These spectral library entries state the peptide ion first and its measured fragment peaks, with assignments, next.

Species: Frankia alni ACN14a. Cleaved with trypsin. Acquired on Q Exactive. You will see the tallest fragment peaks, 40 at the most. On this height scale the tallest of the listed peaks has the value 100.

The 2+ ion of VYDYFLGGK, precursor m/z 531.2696
productMz=84.08 | rel_int=3 | label=K-NH3 immonium; productMz=86.10 | rel_int=15 | label=L/I immonium; productMz=101.07 | rel_int=2; productMz=104.05 | rel_int=4;
productMz=110.07 | rel_int=6; productMz=120.08 | rel_int=11 | label=F immonium; productMz=129.10 | rel_int=8 | label=y1-H2O; productMz=130.07 | rel_int=4;
productMz=130.09 | rel_int=2 | label=y1-NH3; productMz=136.08 | rel_int=100 | label=Y immonium; productMz=143.12 | rel_int=3 | label=int. LG-CO; productMz=147.11 | rel_int=5 | label=y1;
productMz=158.10 | rel_int=2; productMz=159.09 | rel_int=7; productMz=171.11 | rel_int=2 | label=int. LG; productMz=173.13 | rel_int=7;
productMz=175.12 | rel_int=9; productMz=186.12 | rel_int=2 | label=y2-H2O; productMz=201.12 | rel_int=4; productMz=203.12 | rel_int=4;
productMz=204.13 | rel_int=6 | label=y2; productMz=228.13 | rel_int=2 | label=int. LGG; productMz=235.14 | rel_int=70 | label=a2; productMz=251.10 | rel_int=6 | label=int. YD-CO;
productMz=261.16 | rel_int=35 | label=y3; productMz=263.14 | rel_int=8 | label=b2; productMz=279.10 | rel_int=18 | label=int. YD; productMz=283.14 | rel_int=2 | label=int. YF-CO;
productMz=311.14 | rel_int=4 | label=int. YF; productMz=374.24 | rel_int=25 | label=y4; productMz=378.17 | rel_int=5 | label=b3; productMz=426.17 | rel_int=13 | label=int. DYF;
productMz=442.16 | rel_int=5 | label=int. YDY; productMz=521.31 | rel_int=13 | label=y5; productMz=561.24 | rel_int=2; productMz=589.23 | rel_int=2 | label=int. YDYF;
productMz=684.37 | rel_int=18 | label=y6; productMz=788.40 | rel_int=2; productMz=799.40 | rel_int=44 | label=y7; productMz=962.46 | rel_int=16 | label=y8
Assignment confidence: almost certain

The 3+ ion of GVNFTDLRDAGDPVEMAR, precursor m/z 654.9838
productMz=136.08 | rel_int=5; productMz=157.10 | rel_int=24 | label=b2; productMz=169.13 | rel_int=9 | label=int. PV-CO; productMz=173.09 | rel_int=5;
productMz=175.12 | rel_int=22 | label=y1; productMz=185.13 | rel_int=4; productMz=197.13 | rel_int=6 | label=int. PV; productMz=217.10 | rel_int=4;
productMz=226.12 | rel_int=4; productMz=234.12 | rel_int=17 | label=int. NF-CO; productMz=246.16 | rel_int=4 | label=y2; productMz=262.12 | rel_int=5 | label=int. NF;
productMz=271.14 | rel_int=22 | label=b3; productMz=351.68 | rel_int=18 | label=y6²⁺; productMz=377.20 | rel_int=12 | label=y3; productMz=506.24 | rel_int=26 | label=y4;
productMz=605.31 | rel_int=12 | label=y5; productMz=628.31 | rel_int=19; productMz=665.33 | rel_int=68 | label=y12²⁺; productMz=702.36 | rel_int=100 | label=y6;
productMz=722.85 | rel_int=15 | label=y13²⁺; productMz=743.33 | rel_int=7; productMz=773.37 | rel_int=41 | label=y14²⁺; productMz=794.45 | rel_int=5;
productMz=844.38 | rel_int=18; productMz=846.91 | rel_int=36 | label=y15²⁺; productMz=851.90 | rel_int=5; productMz=874.41 | rel_int=7 | label=y8;
productMz=895.41 | rel_int=18 | label=y16-NH3²⁺; productMz=903.93 | rel_int=57 | label=y16²⁺; productMz=909.42 | rel_int=4; productMz=909.90 | rel_int=5;
productMz=925.48 | rel_int=6; productMz=945.45 | rel_int=6 | label=y9; productMz=991.45 | rel_int=13; productMz=1024.55 | rel_int=4;
productMz=1060.48 | rel_int=5 | label=y10; productMz=1088.47 | rel_int=8; productMz=1105.49 | rel_int=23; productMz=1261.58 | rel_int=7 | label=b12
Assignment confidence: almost certain

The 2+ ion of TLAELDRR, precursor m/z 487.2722
productMz=70.07 | rel_int=7; productMz=72.08 | rel_int=19; productMz=74.06 | rel_int=7 | label=a1; productMz=86.10 | rel_int=89 | label=L/I immonium;
productMz=101.07 | rel_int=4; productMz=110.07 | rel_int=8; productMz=112.09 | rel_int=9 | label=R-NH3 immonium; productMz=129.10 | rel_int=7;
productMz=166.11 | rel_int=20; productMz=175.12 | rel_int=48 | label=y1; productMz=185.16 | rel_int=100; productMz=187.14 | rel_int=69 | label=a2;
productMz=201.09 | rel_int=8 | label=int. AE; productMz=213.16 | rel_int=28; productMz=215.14 | rel_int=25 | label=b2; productMz=229.12 | rel_int=4 | label=int. LD;
productMz=246.16 | rel_int=6; productMz=272.17 | rel_int=40; productMz=280.17 | rel_int=7 | label=y4²⁺; productMz=286.18 | rel_int=9 | label=b3;
productMz=313.21 | rel_int=7 | label=y2-H2O; productMz=331.22 | rel_int=32 | label=y2; productMz=345.22 | rel_int=5; productMz=380.21 | rel_int=12 | label=y6²⁺;
productMz=416.26 | rel_int=6; productMz=436.75 | rel_int=7 | label=y7²⁺; productMz=465.26 | rel_int=14; productMz=478.27 | rel_int=7 | label=p-H2O²⁺;
productMz=517.31 | rel_int=26; productMz=542.30 | rel_int=4 | label=y4-NH3; productMz=632.34 | rel_int=21; productMz=671.35 | rel_int=7 | label=y5-NH3;
productMz=699.37 | rel_int=4; productMz=741.40 | rel_int=5 | label=y6-H2O; productMz=742.38 | rel_int=17 | label=y6-NH3; productMz=743.37 | rel_int=11;
productMz=759.42 | rel_int=7 | label=y6; productMz=761.38 | rel_int=80; productMz=817.44 | rel_int=5; productMz=860.45 | rel_int=14
Assignment confidence: highly likely

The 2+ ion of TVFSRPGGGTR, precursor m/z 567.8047
productMz=84.08 | rel_int=3; productMz=86.10 | rel_int=6; productMz=101.07 | rel_int=5; productMz=110.07 | rel_int=7;
productMz=112.09 | rel_int=14 | label=R-NH3 immonium; productMz=115.09 | rel_int=3; productMz=120.08 | rel_int=24 | label=F immonium; productMz=129.10 | rel_int=9;
productMz=142.02 | rel_int=3; productMz=158.09 | rel_int=6 | label=y1-NH3; productMz=173.13 | rel_int=100 | label=a2; productMz=175.12 | rel_int=46 | label=y1;
productMz=201.12 | rel_int=47 | label=b2; productMz=202.12 | rel_int=3; productMz=215.44 | rel_int=7; productMz=235.11 | rel_int=5 | label=int. FS;
productMz=326.18 | rel_int=6; productMz=348.19 | rel_int=3 | label=b3; productMz=374.18 | rel_int=10; productMz=394.21 | rel_int=5 | label=y8²⁺;
productMz=459.23 | rel_int=14 | label=y9-NH3²⁺; productMz=467.74 | rel_int=11 | label=y9²⁺; productMz=517.28 | rel_int=6 | label=y10²⁺; productMz=527.26 | rel_int=3 | label=y6-NH3;
productMz=536.78 | rel_int=10; productMz=544.28 | rel_int=66 | label=y6; productMz=545.79 | rel_int=77; productMz=550.29 | rel_int=6;
productMz=551.29 | rel_int=8; productMz=558.80 | rel_int=38 | label=p-H2O²⁺; productMz=591.33 | rel_int=18 | label=b5; productMz=683.35 | rel_int=6 | label=y7-NH3;
productMz=770.39 | rel_int=27 | label=y8-NH3; productMz=874.46 | rel_int=9; productMz=892.45 | rel_int=3; productMz=916.47 | rel_int=6 | label=y9-H2O;
productMz=917.46 | rel_int=56 | label=y9-NH3; productMz=932.49 | rel_int=6 | label=a10; productMz=960.48 | rel_int=7 | label=b10; productMz=978.50 | rel_int=9
Assignment confidence: almost certain

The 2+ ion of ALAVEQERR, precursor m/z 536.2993
productMz=86.10 | rel_int=12 | label=L/I immonium; productMz=112.09 | rel_int=9 | label=R-NH3 immonium; productMz=133.04 | rel_int=13; productMz=143.12 | rel_int=6;
productMz=149.04 | rel_int=12; productMz=157.13 | rel_int=27 | label=a2; productMz=167.06 | rel_int=23; productMz=169.10 | rel_int=5;
productMz=171.11 | rel_int=7; productMz=175.12 | rel_int=48 | label=y1; productMz=185.13 | rel_int=29 | label=b2; productMz=215.09 | rel_int=10;
productMz=216.10 | rel_int=8; productMz=223.06 | rel_int=6; productMz=232.11 | rel_int=68; productMz=239.09 | rel_int=8;
productMz=256.17 | rel_int=23 | label=b3; productMz=260.11 | rel_int=7; productMz=281.05 | rel_int=13; productMz=294.66 | rel_int=10 | label=y4²⁺;
productMz=299.06 | rel_int=100; productMz=331.22 | rel_int=16 | label=y2; productMz=344.98 | rel_int=9; productMz=359.03 | rel_int=12;
productMz=415.04 | rel_int=27; productMz=444.24 | rel_int=15 | label=y7²⁺; productMz=500.78 | rel_int=7 | label=y8²⁺; productMz=527.30 | rel_int=6 | label=p-H2O²⁺;
productMz=527.79 | rel_int=26 | label=p-NH3²⁺; productMz=571.30 | rel_int=6 | label=y4-NH3; productMz=633.31 | rel_int=6; productMz=684.33 | rel_int=16;
productMz=700.34 | rel_int=14 | label=y5-NH3; productMz=748.33 | rel_int=29; productMz=756.42 | rel_int=7; productMz=799.41 | rel_int=10 | label=y6-NH3;
productMz=812.33 | rel_int=12; productMz=870.45 | rel_int=15 | label=y7-NH3; productMz=897.48 | rel_int=8 | label=b8; productMz=915.49 | rel_int=9
Assignment confidence: almost certain

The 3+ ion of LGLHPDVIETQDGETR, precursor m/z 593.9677
productMz=136.08 | rel_int=10; productMz=143.12 | rel_int=9 | label=a2; productMz=155.12 | rel_int=9; productMz=171.11 | rel_int=10 | label=b2;
productMz=175.12 | rel_int=25 | label=y1; productMz=185.09 | rel_int=9 | label=int. PD-CO; productMz=195.08 | rel_int=11; productMz=213.09 | rel_int=19 | label=int. PD;
productMz=219.12 | rel_int=17; productMz=221.13 | rel_int=8; productMz=230.11 | rel_int=15 | label=int. TQ; productMz=276.17 | rel_int=54 | label=y2;
productMz=285.01 | rel_int=9; productMz=312.15 | rel_int=11 | label=int. PDV; productMz=344.16 | rel_int=11 | label=y6-H2O²⁺; productMz=355.07 | rel_int=23;
productMz=393.26 | rel_int=20 | label=a4; productMz=409.25 | rel_int=9; productMz=421.26 | rel_int=40 | label=b4; productMz=462.23 | rel_int=80 | label=y4;
productMz=548.96 | rel_int=13; productMz=577.26 | rel_int=96 | label=y5; productMz=588.31 | rel_int=11; productMz=633.33 | rel_int=18 | label=b6;
productMz=688.29 | rel_int=28 | label=y6-NH3; productMz=704.41 | rel_int=23 | label=a7; productMz=705.31 | rel_int=38 | label=y6; productMz=732.40 | rel_int=100 | label=b7;
productMz=739.90 | rel_int=9; productMz=756.86 | rel_int=10; productMz=768.41 | rel_int=13; productMz=788.42 | rel_int=9;
productMz=806.37 | rel_int=58 | label=y7; productMz=817.49 | rel_int=8 | label=a8; productMz=845.49 | rel_int=48 | label=b8; productMz=861.45 | rel_int=11;
productMz=917.40 | rel_int=19 | label=y8-H2O; productMz=935.41 | rel_int=25 | label=y8; productMz=974.53 | rel_int=32 | label=b9; productMz=1057.56 | rel_int=8 | label=b10-H2O
Assignment confidence: almost certain